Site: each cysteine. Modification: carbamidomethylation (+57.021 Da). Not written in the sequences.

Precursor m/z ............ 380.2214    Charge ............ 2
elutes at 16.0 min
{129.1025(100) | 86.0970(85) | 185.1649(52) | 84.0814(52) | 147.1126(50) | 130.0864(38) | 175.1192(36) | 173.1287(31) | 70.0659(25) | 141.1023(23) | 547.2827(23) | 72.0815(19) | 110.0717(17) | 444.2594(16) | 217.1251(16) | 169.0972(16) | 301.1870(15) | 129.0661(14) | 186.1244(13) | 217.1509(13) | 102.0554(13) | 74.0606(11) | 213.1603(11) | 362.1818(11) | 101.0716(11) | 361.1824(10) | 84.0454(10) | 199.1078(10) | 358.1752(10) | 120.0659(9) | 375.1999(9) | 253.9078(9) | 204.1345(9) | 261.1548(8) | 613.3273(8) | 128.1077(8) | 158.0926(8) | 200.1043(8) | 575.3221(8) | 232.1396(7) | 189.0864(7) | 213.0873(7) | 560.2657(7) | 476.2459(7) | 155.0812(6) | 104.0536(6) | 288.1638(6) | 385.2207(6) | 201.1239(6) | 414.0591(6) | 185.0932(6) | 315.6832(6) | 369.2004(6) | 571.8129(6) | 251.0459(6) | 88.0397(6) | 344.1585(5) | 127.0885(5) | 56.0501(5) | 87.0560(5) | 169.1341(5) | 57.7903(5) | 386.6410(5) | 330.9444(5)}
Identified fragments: {"y1 +K": 147.11, "y2 +N": 261.15, "y3 +N": 375.20, "y4 +T": 476.25, "y5 +A": 547.28, "b2 +IV": 213.16, "b6": 613.33, "y1-H2O": 129.10, "y1-NH3": 130.09, "y3-NH3": 358.18, "a2": 185.16, "V immonium": 72.08, "T immonium": 74.06, "K-NH3 immonium": 84.08, "L/I immonium": 86.10, "N immonium": 87.06}
Call: IVATNNK
Match confidence: 0.98
Competing matches: -
Modifications: none | Formula: C32H58N10O11 | Precursor error: -0.5 ppm | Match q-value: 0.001 | From protein: Thioredoxin reductase 1, cytoplasmic (Txnrd1, Q9JMH6) | Location: 254-260 | Organism: Mus musculus | Order not shown by the fragments: I1-V2

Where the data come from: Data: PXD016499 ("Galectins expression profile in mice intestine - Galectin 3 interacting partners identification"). Species sampled: Mus musculus. Conditions of this sample: strain: C57BL/6; material: jejunum enterocytes. The protease used was trypsin. Fragmentation technique: HCD.